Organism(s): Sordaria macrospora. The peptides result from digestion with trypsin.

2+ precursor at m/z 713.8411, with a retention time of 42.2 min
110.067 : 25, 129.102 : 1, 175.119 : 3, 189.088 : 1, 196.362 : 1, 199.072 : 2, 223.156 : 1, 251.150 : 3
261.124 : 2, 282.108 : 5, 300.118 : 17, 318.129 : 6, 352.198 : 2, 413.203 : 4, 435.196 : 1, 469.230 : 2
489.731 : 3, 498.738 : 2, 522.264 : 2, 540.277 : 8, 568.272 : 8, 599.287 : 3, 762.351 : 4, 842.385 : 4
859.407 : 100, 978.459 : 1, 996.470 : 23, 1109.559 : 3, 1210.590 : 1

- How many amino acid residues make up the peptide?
  11 residues long.

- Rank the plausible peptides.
  1. DTTLHPYFNYR [confident]

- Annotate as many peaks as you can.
  y1 175.119, a2 189.088, b2-H2O 199.072, LH-CO internal 223.156, LH internal 251.150, PY internal 261.124, b3-H2O 300.118, b3 318.129, TLH internal 352.198, b4-H2O 413.203, y3-NH3 435.196, y7++ 498.738, a5 540.277, b5 568.272, y4 599.287, y5 762.351, y6-NH3 842.385, y6 859.407, y7 996.470, y8 1109.559, y9 1210.590

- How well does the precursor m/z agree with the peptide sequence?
  Taking 713.8411 as the calculated m/z, the error equals 0.0 ppm.

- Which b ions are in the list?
  b3 and b5.

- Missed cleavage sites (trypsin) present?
  No missed cleavages.

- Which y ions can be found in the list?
  y1, y4, y5, y6, y7, y8 and y9.